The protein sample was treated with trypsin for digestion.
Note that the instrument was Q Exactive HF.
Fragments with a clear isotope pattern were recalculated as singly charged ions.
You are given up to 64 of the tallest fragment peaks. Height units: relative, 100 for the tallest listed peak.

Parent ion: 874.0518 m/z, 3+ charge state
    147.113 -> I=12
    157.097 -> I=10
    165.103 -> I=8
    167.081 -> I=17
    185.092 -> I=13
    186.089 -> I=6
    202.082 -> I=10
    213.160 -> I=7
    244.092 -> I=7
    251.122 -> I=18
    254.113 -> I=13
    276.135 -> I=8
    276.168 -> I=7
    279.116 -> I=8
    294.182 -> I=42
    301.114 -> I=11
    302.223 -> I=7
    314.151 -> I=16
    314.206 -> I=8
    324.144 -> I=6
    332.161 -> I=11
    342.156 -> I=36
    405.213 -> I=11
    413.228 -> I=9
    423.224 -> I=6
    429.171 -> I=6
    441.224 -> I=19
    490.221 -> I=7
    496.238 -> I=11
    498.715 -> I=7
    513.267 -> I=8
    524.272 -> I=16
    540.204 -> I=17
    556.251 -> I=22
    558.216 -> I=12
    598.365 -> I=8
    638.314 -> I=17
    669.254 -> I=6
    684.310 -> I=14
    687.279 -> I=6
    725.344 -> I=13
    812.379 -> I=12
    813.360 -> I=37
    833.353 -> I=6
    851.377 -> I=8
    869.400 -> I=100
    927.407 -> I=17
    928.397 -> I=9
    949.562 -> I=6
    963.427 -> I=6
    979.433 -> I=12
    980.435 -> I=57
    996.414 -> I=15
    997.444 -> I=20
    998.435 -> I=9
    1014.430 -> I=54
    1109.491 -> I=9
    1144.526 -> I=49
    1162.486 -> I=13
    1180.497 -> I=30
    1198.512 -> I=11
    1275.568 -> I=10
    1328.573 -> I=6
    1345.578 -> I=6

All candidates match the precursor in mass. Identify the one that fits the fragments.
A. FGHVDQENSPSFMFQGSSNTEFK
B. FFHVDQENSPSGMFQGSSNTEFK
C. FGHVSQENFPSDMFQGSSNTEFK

The answer is A. The b and y ions that match come to 18 for A, 12 for B and 14 for C.

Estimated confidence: very high
Fragment assignments: [(869.40, "y8"), (980.44, "y9-NH3"), (1014.43, "b9"), (1144.53, "y10"), (294.18, "y2"), (813.36, "b7"), (342.16, "b3"), (1180.50, "b11-H2O"), (556.25, "b5"), (441.22, "b4"), (251.12, "int. FM-CO"), (638.31, "y5"), (167.08, "int. SP-H2O"), (314.15, "int. PSF-H2O"), (524.27, "y4"), (996.41, "b9-H2O"), (684.31, "b6"), (725.34, "y6"), (185.09, "int. SP"), (812.38, "y7"), (147.11, "y1"), (405.21, "y3-H2O"), (332.16, "int. PSF"), (1198.51, "b11"), (202.08, "int. NS"), (157.10, "int. SP-CO"), (1275.57, "y11"), (413.23, "a4"), (279.12, "int. FM"), (276.14, "int. FQ"), (244.09, "int. DQ"), (498.72, "b9-H2O(2+)"), (276.17, "y2-H2O"), (1345.58, "b12"), (423.22, "y3"), (186.09, "int. QG"), (324.14, "b3-H2O")]